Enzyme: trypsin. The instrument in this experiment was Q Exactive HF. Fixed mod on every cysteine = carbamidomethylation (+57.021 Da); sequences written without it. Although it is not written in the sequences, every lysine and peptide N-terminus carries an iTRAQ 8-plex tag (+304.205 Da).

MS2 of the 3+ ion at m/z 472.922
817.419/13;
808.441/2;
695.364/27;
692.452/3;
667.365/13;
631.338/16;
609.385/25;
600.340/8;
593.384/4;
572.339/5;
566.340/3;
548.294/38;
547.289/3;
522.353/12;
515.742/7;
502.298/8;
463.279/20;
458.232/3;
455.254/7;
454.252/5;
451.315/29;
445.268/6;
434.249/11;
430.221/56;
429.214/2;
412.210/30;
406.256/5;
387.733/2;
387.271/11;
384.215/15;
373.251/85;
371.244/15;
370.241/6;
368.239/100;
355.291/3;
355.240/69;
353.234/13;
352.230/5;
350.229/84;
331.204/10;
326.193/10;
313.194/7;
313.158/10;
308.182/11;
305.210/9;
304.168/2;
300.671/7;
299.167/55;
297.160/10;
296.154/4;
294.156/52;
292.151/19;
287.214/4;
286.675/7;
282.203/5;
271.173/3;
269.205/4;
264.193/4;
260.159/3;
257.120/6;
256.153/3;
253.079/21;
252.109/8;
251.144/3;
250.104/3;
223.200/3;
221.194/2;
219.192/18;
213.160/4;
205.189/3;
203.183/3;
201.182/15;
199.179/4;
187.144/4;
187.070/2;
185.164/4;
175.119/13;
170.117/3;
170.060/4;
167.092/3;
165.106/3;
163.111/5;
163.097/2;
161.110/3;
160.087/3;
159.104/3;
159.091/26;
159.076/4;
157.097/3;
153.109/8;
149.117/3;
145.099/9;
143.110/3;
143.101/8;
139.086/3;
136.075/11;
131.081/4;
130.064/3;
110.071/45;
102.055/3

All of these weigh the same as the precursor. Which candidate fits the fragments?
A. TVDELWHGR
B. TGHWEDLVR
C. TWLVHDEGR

The peptide is TGHWEDLVR (B).

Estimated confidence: near certain, 99%
Annotation:
* 175.119 = y1
* 387.271 = y3
* 502.298 = y4
* 631.338 = y5
* 817.419 = y6
* 406.256 = b1
* 463.279 = b2
* 600.340 = b3
* 300.671 = b3++
* 458.232 = b5++
* 515.742 = b6++
* 370.241 = y3-NH3
* 445.268 = b2-H2O
* 572.339 = a3
* 102.055 = E immonium
* 110.071 = H immonium
* 159.091 = W immonium
* 305.210 = whole tag